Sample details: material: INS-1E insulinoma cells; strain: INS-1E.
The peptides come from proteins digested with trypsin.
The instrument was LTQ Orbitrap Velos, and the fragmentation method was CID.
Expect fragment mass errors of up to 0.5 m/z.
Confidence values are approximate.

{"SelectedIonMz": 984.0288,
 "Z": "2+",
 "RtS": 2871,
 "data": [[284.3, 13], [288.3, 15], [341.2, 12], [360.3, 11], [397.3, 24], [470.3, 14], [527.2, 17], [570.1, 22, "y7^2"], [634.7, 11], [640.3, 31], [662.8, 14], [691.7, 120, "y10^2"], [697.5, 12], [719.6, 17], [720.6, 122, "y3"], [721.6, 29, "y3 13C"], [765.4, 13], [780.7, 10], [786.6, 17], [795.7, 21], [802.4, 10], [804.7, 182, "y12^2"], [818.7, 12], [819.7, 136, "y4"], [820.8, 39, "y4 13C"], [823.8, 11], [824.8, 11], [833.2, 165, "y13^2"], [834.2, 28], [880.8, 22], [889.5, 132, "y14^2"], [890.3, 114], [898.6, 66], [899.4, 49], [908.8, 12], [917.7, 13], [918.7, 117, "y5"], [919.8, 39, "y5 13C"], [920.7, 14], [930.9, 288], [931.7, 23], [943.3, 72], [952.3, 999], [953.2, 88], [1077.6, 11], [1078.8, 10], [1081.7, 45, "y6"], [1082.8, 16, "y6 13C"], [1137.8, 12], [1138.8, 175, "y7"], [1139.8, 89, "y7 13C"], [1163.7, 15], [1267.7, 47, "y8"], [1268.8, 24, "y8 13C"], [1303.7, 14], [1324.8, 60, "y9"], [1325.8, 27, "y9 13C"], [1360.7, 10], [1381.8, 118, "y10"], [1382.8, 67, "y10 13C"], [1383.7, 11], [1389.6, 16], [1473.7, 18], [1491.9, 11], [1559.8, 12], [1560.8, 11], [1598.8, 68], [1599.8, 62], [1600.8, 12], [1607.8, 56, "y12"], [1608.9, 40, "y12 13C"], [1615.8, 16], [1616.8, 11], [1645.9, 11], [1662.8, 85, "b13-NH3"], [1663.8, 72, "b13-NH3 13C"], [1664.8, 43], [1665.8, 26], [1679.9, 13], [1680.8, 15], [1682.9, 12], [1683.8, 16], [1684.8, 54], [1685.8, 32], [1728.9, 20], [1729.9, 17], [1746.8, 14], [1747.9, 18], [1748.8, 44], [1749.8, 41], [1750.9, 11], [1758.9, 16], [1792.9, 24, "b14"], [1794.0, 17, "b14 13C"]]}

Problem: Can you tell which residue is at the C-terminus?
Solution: Arginine, i.e. R.

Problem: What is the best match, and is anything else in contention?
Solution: [Acetyl]-M[Oxidation]LGPEGGEGYVVK[iTRAQ8plex]LR (very high)

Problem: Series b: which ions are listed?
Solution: b14.